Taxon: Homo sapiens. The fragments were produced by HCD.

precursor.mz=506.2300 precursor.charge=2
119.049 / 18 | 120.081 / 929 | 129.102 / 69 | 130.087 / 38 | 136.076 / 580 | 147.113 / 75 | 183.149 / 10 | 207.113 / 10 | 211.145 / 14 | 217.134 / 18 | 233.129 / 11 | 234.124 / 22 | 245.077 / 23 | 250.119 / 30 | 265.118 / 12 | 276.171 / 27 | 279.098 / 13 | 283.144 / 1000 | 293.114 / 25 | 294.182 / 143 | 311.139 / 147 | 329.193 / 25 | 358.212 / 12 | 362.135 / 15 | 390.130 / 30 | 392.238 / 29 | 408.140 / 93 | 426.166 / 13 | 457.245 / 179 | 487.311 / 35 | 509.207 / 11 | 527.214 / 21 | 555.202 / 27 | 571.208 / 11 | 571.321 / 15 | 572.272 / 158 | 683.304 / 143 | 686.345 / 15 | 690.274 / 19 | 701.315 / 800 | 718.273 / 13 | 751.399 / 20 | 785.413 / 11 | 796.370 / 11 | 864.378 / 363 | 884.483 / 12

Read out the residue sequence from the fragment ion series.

The 2+ precursor at m/z 506.2300 corresponds to a neutral mass of 1010.445 Da.

The y series goes from the C-terminus, and its starting value is water plus a proton (19.018):
y1 147.113: +128.095 = K
y2 294.182: +147.069 = F
y3 457.245: +163.063 = Y
y4 572.272: +115.027 = D
y5 701.315: +129.043 = E
y6 864.378: +163.063 = Y
Step from the final y ion to the whole peptide (MH+): 147.07 = F

Take a proton (1.007) as the start and read the b series from the N-terminus:
b2 311.139: +310.132 = a gap that may be F + Y (this step gives no order)
b? 718.273: +407.134 = residues not identified by this step
Remaining mass between the last b ion and MH+ - H2O: 275.17 = a gap that may be F + K (this step gives no order)

Sequence matched: FYEDYFK (theoretical mass 1010.439 Da).

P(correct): 90%
Assignments: 147.113 is y1 | 294.182 is y2 | 457.245 is y3 | 572.272 is y4 | 701.315 is y5 | 864.378 is y6 | 311.139 is b2 | 718.273 is b5 | 129.102 is y1-H2O | 130.087 is y1-NH3 | 276.171 is y2-H2O | 683.304 is y5-H2O | 283.144 is a2 | 690.274 is a5 | 245.077 is int(ED) | 265.118 is int(YE-CO) | 279.098 is int(DY) | 293.114 is int(YE) | 390.130 is int(YED-H2O) | 408.140 is int(YED) | 426.166 is int(DYF) | 571.208 is int(YEDY) | 120.081 is Imm-F | 136.076 is Imm-Y